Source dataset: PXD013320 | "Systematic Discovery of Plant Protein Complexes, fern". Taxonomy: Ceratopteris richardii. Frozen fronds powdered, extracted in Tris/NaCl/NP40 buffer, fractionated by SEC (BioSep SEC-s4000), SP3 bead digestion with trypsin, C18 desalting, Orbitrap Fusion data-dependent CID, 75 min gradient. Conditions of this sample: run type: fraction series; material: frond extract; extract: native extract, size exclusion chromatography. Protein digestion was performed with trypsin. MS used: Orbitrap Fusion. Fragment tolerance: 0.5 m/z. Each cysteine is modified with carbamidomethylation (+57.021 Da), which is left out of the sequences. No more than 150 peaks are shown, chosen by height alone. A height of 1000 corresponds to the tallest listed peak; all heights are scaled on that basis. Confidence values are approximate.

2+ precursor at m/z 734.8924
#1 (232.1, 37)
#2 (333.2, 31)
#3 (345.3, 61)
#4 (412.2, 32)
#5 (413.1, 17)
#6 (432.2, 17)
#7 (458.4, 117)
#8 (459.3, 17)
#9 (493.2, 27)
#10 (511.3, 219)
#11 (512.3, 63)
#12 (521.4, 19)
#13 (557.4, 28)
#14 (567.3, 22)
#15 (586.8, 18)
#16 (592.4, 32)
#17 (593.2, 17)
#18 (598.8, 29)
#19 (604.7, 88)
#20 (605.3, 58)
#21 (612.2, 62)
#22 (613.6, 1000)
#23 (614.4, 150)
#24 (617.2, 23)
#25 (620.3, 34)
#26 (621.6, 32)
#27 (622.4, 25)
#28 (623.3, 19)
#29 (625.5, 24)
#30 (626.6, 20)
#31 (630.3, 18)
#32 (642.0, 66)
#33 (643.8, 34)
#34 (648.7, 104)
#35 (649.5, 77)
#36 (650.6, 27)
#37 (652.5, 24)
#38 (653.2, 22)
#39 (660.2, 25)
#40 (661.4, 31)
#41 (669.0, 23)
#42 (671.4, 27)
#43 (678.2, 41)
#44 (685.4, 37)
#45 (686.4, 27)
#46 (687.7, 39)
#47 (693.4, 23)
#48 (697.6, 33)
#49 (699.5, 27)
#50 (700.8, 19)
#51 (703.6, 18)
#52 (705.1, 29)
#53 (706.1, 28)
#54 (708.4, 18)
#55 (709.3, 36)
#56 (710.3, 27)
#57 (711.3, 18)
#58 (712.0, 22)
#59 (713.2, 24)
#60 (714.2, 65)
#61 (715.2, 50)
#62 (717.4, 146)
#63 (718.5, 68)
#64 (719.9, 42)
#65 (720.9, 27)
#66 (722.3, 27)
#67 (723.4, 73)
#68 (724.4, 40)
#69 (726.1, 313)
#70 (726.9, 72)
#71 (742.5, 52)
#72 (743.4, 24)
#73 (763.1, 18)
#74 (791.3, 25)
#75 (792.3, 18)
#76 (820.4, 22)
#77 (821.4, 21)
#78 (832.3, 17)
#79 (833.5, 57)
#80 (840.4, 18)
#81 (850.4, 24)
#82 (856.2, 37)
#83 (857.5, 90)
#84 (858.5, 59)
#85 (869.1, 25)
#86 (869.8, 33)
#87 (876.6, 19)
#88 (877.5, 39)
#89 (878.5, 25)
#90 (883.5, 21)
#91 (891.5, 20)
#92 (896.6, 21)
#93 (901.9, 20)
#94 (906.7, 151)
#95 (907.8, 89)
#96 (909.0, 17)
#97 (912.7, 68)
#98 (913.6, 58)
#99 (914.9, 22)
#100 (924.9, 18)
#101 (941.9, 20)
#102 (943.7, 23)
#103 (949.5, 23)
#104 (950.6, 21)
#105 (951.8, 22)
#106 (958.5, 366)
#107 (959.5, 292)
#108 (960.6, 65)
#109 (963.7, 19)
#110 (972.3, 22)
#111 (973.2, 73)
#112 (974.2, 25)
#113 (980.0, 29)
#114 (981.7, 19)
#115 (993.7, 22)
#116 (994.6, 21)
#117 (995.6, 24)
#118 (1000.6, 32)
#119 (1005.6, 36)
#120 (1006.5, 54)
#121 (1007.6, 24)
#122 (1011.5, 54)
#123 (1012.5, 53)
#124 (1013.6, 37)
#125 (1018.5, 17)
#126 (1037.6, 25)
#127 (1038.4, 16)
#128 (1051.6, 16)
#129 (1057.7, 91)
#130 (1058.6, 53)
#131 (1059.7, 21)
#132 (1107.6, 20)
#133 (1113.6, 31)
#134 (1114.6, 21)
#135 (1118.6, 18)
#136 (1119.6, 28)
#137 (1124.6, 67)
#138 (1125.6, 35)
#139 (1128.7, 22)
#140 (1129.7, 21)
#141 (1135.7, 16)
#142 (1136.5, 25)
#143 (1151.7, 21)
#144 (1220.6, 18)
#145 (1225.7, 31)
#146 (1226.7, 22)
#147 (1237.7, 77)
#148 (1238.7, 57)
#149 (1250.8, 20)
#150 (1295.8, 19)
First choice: GGEPAVTDANVILGR
Conf.: 99%
Mods: none
Theoretical neutral mass: 1467.7682 Da
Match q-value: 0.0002
Organism: Ceratopteris richardii
Observed mass: 1467.770 Da
Stretches of unproven order: G1-E3, G14-R15
What each peak is:
232.1: y2+
345.3: y3+
412.2: b5+
458.4: y4+
459.3: y4+ 13C
511.3: b6+
512.3: b6+ 13C
557.4: y5+
612.2: b7+
613.6: y12++
671.4: y6+
709.3: b8-H2O+
726.1: parent-H2O++
742.5: y7+
743.4: y7+ 13C
857.5: y8+
858.5: y8+ 13C
958.5: y9+
1011.5: b11+
1057.7: y10+
1058.6: y10+ 13C
1124.6: b12+
1125.6: b12+ 13C
1128.7: y11+
1225.7: y12+
1226.7: y12+ 13C
1237.7: b13+
1238.7: b13+ 13C